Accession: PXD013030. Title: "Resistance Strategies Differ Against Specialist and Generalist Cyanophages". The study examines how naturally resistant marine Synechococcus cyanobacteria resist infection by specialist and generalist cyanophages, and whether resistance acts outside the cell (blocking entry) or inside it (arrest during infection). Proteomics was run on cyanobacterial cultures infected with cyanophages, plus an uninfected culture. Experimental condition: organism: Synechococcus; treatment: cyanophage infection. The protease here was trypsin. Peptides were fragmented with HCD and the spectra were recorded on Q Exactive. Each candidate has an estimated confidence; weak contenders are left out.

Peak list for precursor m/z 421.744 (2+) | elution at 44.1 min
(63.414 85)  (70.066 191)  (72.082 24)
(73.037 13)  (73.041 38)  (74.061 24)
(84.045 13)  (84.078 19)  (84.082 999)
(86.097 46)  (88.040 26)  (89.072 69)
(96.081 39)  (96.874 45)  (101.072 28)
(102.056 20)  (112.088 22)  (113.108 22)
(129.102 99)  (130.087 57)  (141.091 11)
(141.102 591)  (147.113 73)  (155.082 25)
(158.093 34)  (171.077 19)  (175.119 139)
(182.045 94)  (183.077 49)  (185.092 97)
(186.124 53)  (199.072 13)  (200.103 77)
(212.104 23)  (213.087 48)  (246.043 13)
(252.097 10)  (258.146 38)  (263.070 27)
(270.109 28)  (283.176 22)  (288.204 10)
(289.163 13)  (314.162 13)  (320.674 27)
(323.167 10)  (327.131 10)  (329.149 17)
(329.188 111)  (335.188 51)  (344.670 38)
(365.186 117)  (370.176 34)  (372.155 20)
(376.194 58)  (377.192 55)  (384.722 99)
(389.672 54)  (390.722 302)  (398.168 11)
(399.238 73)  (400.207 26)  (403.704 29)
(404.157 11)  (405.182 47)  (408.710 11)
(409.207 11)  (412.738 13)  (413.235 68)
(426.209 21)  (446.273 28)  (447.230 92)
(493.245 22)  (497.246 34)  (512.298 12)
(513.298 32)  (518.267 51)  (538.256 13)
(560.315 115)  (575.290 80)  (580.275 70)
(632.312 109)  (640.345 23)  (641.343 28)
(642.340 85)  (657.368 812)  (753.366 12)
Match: K(+57.02)PNSALR
P(correct): 55%
Also possible: (+57.02)-KPNSALR [30%]
Peak assignments for the leading candidate: immonium P 70.066; immonium L/I 86.097; immonium R-NH3 112.088; y1-NH3 158.093; y1 175.119; b2 283.176; y2 288.204; y6-NH3++ 320.674; y6++ 329.188; precursor-H2O++ 412.738; precursor-NH3++ 413.235; y4 446.273; y5 560.315; y6-NH3 640.345; y6 657.368